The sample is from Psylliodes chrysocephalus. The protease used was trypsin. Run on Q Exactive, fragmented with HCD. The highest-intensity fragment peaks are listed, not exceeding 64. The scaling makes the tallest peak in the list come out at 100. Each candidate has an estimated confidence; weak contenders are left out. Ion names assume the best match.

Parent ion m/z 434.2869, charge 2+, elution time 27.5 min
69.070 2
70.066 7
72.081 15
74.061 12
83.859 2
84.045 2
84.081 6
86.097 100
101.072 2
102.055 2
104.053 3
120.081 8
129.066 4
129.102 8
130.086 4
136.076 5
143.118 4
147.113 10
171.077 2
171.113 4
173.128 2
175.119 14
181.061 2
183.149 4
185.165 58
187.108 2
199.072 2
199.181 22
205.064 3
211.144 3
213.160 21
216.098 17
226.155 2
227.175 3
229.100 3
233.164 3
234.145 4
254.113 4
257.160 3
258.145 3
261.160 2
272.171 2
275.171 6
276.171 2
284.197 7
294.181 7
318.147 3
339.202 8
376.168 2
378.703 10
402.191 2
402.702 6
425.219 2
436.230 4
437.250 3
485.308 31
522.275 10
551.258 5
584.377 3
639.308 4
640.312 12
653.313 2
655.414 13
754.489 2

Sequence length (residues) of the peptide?
Its length is 8 residues.

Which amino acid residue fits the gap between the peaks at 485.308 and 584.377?
Between the peaks lies a gap of 99.069, matching valine (V), for which the residue mass is 99.068.

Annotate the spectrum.
147.113 is y1, 275.171 is y2, 485.308 is y4, 584.377 is y5, 655.414 is y6, 754.489 is y7, 213.160 is b2, 284.197 is b3, 129.102 is y1-H2O, 130.086 is y1-NH3, 257.160 is y2-H2O, 258.145 is y2-NH3, 185.165 is a2, 143.118 is int VA-CO, 171.113 is int VA, 183.149 is int PL-CO, 211.144 is int PL, 339.202 is int PLQ, 70.066 is imm(P), 72.081 is imm(V), 84.045 is imm(Q-NH3), 84.081 is imm(K-NH3), 86.097 is imm(L/I), 101.072 is imm(Q)

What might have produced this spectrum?
IVAVPLQK (confidence 0.99)

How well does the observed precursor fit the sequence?
Expected m/z 434.2867; deviation +0.4 ppm.

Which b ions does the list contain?
b2 and b3.

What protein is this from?
Plexin domain-containing protein 2 (PSYICH_LOCUS9013, A0A9P0GB97), residues 93 to 100.

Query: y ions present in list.
y1, y2, y4, y5, y6 and y7.